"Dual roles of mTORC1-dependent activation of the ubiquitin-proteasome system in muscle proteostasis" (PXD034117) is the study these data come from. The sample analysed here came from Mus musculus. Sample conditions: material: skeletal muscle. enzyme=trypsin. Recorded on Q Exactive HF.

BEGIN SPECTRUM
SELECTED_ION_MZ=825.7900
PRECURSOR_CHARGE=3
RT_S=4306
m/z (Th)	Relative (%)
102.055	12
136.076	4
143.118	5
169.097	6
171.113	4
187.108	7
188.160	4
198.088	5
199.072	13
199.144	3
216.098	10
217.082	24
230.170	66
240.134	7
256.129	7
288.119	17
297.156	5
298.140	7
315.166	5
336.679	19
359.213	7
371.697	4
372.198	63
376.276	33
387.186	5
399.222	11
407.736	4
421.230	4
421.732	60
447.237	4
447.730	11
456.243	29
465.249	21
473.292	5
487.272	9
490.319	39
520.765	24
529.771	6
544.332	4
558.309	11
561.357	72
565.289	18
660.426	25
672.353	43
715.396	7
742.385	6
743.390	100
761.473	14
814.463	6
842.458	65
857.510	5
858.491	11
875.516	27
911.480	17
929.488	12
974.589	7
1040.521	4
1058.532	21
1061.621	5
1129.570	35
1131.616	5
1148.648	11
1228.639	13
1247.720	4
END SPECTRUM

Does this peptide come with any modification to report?
Yes. What should be reported: a TMT 6/10/11-plex tag on the N-terminus and a TMT 6/10/11-plex tag on K20.

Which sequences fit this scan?
[TMT6plex]-EQANAVSEAVVSSVNTVANK[TMT6plex]
Reliability: near certain

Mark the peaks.
102.055,immonium E
143.118,internal AV-CO
169.097,internal VS-H2O
171.113,internal AV
187.108,internal VS
198.088,internal NT-H2O
199.072,internal SE-H2O
199.144,internal VV
216.098,internal NT
217.082,internal SE
230.170,cleaved tag
288.119,internal SEA
297.156,internal VNT-H2O
315.166,internal VNT
359.213,b1
376.276,y1
387.186,internal AVSE
399.222,internal EAVV
473.292,y2-NH3
487.272,b2
490.319,y2
544.332,y3-NH3
558.309,b3
561.357,y3
660.426,y4
672.353,b4
715.396,a5
743.390,b5
761.473,y5
814.463,a6
842.458,b6
857.510,y6-H2O
858.491,y6-NH3
875.516,y6
911.480,b7-H2O
929.488,b7
974.589,y7
1040.521,b8-H2O
1058.532,b8
1061.621,y8
1129.570,b9
1131.616,y9-NH3
1148.648,y9
1228.639,b10
1247.720,y10